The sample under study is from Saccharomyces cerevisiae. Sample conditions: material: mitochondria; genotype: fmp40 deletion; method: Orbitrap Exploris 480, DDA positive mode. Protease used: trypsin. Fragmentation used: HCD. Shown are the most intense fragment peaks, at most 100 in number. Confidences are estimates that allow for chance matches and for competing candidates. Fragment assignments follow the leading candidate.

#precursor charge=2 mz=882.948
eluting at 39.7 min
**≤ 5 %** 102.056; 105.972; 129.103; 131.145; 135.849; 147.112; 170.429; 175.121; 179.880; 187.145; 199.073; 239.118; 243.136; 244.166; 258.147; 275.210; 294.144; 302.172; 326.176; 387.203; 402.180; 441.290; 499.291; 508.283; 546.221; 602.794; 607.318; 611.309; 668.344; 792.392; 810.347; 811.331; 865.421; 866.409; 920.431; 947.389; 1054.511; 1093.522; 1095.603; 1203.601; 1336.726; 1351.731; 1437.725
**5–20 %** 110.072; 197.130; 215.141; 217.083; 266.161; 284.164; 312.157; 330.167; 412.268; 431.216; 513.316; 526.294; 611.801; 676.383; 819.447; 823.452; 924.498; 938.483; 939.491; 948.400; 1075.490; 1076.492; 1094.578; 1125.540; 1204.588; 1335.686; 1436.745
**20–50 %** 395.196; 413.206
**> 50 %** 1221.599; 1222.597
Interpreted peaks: 102.056 -> a1, 110.072 -> H immonium, 129.103 -> y1-H2O, 147.112 -> y1, 199.073 -> b2-H2O, 217.083 -> b2, 275.210 -> y2, 302.172 -> a3, 312.157 -> b3-H2O, 330.167 -> b3, 402.180 -> internal-YTH, 412.268 -> y3, 413.206 -> b4-H2O, 431.216 -> b4, 513.316 -> y4, 526.294 -> b5-H2O, 546.221 -> internal-PADFD, 602.794 -> y10-NH3^2, 611.309 -> y10^2, 676.383 -> y5, 938.483 -> y7, 1203.601 -> y10-H2O, 1204.588 -> y10-NH3, 1221.599 -> y10
Leading candidate: ESITIPADFDYTHKK
Match confidence: 98%
PTMs: none; Molecular formula: C80H121N19O26; Theoretical neutral mass: 1763.8730 Da; Share of listed intensity explained: 38%; Bond coverage: 10 of 14; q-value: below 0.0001; Species: Saccharomyces cerevisiae; Neutral mass: 1763.881 Da